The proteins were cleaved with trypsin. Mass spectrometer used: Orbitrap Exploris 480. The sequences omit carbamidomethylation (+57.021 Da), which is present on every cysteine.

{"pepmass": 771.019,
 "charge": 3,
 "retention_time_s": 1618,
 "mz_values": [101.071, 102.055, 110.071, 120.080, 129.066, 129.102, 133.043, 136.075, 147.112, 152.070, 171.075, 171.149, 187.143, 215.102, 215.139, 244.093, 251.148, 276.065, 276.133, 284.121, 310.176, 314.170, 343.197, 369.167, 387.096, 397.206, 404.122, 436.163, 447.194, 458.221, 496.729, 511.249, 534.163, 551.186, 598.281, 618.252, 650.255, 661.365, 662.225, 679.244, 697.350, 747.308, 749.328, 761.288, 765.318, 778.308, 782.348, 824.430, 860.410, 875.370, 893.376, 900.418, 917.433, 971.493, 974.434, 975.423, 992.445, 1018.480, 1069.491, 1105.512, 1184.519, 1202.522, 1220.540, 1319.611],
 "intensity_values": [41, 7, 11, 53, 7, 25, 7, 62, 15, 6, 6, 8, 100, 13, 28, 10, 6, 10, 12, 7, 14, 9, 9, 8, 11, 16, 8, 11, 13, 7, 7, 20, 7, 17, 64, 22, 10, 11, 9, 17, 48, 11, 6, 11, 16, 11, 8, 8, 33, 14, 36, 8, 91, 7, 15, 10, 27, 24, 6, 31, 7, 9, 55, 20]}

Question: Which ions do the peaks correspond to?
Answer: 147.112 y1, 310.176 y2, 397.206 y3, 511.249 y4, 598.281 y5, 697.350 y6, 860.410 y7, 917.433 y8, 1018.480 y9, 1105.512 y10, 1220.540 y11, 1319.611 y12, 215.139 b2, 343.197 b3, 458.221 b4, 618.252 b5, 765.318 b6, 893.376 b7, 992.445 b8, 129.102 y1-18, 1202.522 y11-18, 747.308 b6-18, 875.370 b7-18, 974.434 b8-18, 975.423 b8-17, 187.143 a2, 215.102 int VD, 244.093 int QD, 276.065 int DC, 276.133 int FQ, 314.170 int VVD, 404.122 int QDC, 436.163 int CFQ, 551.186 int QDCF, 101.071 imm(Q), 120.080 imm(F), 133.043 imm(C(cam)), 136.075 imm(Y)

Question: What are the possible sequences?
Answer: TIQDCFQVVDSTGYVSNSYK 99%

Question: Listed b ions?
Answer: b2, b3, b4, b5, b6, b7 and b8.

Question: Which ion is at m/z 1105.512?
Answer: The m/z 1105.512 peak is y10, meaning the last 10 residues (STGYVSNSYK), charge 1+.